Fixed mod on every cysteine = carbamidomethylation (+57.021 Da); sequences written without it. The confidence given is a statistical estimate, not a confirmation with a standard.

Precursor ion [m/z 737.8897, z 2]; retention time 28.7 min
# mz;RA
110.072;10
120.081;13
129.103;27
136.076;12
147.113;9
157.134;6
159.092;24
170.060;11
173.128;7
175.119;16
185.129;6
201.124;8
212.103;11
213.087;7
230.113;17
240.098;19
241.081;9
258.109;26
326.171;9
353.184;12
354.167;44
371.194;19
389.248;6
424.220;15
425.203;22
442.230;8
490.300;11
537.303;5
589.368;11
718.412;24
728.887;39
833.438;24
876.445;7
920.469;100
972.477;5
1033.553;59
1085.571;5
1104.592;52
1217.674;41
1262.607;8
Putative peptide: QELALSDEVTTIR
Probability correct: 99%
Modifications: none | Share of listed intensity explained: 79% | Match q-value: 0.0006 | Protein match: Phosphoenolpyruvate carboxykinase (ATP) (PCK1, P10963) | Protein positions: 22-34 | Organism: Saccharomyces cerevisiae | Residues the ladder does not order: Q1-E2, T11-I12
Ion assignments:
int(LA-CO): 157.134
int(LS-CO): 173.128
y_1: 175.119
int(LA): 185.129
int(LS): 201.124
a_2: 230.113
b_2-H2O: 240.098
b_2-NH3: 241.081
b_2: 258.109
b_3-H2O: 353.184
b_3-NH3: 354.167
b_3: 371.194
y_3: 389.248
b_4-H2O: 424.220
b_4-NH3: 425.203
b_4: 442.230
y_4: 490.300
b_5-H2O: 537.303
y_5: 589.368
y_6: 718.412
p-H2O++: 728.887
y_7: 833.438
y_8: 920.469
y_9: 1033.553
y_10: 1104.592
y_11: 1217.674

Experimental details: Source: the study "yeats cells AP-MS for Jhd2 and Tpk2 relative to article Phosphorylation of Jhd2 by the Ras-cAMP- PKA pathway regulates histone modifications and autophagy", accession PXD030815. The biological source of the sample is Saccharomyces cerevisiae. Experimental condition: material: affinity-purified protein complexes from cell lysate; medium: YPD rich medium; time: grown to OD600 1.0; extract: anti-FLAG or IgG bead affinity purification, on-bead trypsin digest. Enzyme used for proteolysis: trypsin. Instrument: Q Exactive HF; fragmentation: HCD.